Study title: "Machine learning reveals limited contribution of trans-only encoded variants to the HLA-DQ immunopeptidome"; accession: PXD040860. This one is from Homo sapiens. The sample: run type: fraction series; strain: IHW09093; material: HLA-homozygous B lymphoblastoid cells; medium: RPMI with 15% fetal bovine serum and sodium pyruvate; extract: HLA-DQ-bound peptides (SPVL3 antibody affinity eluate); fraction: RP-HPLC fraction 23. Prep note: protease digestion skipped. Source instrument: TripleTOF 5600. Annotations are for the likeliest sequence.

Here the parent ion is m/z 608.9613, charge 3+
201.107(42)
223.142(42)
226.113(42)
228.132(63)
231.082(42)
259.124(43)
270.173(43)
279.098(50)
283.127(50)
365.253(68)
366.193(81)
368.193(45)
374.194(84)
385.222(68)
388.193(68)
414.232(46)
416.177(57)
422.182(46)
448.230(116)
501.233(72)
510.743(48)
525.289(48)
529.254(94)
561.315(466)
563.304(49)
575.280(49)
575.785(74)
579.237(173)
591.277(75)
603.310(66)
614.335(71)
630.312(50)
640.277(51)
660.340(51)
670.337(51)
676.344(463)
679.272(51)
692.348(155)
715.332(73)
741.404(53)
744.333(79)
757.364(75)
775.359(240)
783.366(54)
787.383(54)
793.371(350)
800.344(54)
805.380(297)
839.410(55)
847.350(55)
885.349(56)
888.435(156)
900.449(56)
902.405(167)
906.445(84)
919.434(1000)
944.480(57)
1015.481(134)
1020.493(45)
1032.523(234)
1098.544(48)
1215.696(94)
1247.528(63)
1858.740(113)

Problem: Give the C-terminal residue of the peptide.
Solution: Tryptophan [W].

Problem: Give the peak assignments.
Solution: internal LN 228.13, internal DY 279.10, internal DLR 385.22, b4+ 416.18, y3+ 448.23, y4+ 561.32, b10++ 575.28, b5+ 579.24, y5+ 676.34, b7-H2O+ 775.36, y6-H2O+ 787.38, b7+ 793.37, y6+ 805.38, b8-H2O+ 888.44, y7-NH3+ 902.41, b8+ 906.45, y7+ 919.43, y8-NH3+ 1015.48, b9+ 1020.49, y8+ 1032.52, b11-NH3+ 1247.53

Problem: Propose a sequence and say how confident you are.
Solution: DGKDYLTLNEDLRSW, probability 99%

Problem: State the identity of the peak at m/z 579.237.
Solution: Identity of m/z 579.237: b5+ - the first 5 residues (DGKDY), charge 1+.

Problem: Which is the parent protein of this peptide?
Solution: HLA class I histocompatibility antigen, alpha chain E (HLA-E, P13747), residues 140 to 154.

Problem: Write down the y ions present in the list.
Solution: y3, y4, y5, y6, y7 and y8.